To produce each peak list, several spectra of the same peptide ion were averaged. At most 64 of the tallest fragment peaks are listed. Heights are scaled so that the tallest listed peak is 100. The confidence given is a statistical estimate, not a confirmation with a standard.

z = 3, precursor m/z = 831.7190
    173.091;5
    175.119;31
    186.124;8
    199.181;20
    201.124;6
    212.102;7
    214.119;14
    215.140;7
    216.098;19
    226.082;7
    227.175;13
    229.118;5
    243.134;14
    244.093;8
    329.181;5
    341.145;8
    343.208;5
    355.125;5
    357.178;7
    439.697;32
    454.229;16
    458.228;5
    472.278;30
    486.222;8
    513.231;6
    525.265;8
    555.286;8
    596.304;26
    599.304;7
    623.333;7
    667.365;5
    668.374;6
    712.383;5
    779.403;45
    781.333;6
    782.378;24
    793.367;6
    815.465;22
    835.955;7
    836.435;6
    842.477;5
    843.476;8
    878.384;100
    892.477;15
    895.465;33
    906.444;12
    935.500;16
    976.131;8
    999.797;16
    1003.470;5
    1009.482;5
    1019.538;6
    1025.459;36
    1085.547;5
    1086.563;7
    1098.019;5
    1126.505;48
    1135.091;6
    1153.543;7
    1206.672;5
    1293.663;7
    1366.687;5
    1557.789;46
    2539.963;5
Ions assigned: 175.119 = y1 | 781.333 = y6 | 878.384 = y7 | 439.697 = y7²⁺ | 1025.459 = y8 | 513.231 = y8²⁺ | 1126.505 = y9 | 793.367 = y20³⁺ | 341.145 = b3 | 454.229 = b4 | 525.265 = b5 | 596.304 = b6 | 782.378 = b7 | 895.465 = b8 | 1153.543 = b10 | 201.124 = internal VT | 215.140 = internal IE-CO | 243.134 = internal IE | 667.365 = internal PQLAAW
Call: DPQLAAWIEEN(deam)VTFPC(cam)TMVDR
Estimated confidence: firm, 99%
Theoretical neutral mass: 2492.1352 Da; Share of listed intensity explained: 47%; Bond coverage: 13 of 20; From protein: D-mannonate oxidoreductase (uxuB, P39160); Location: 207-227; Species: Escherichia coli

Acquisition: Taxon: Escherichia coli. The data were collected using HCD fragmentation.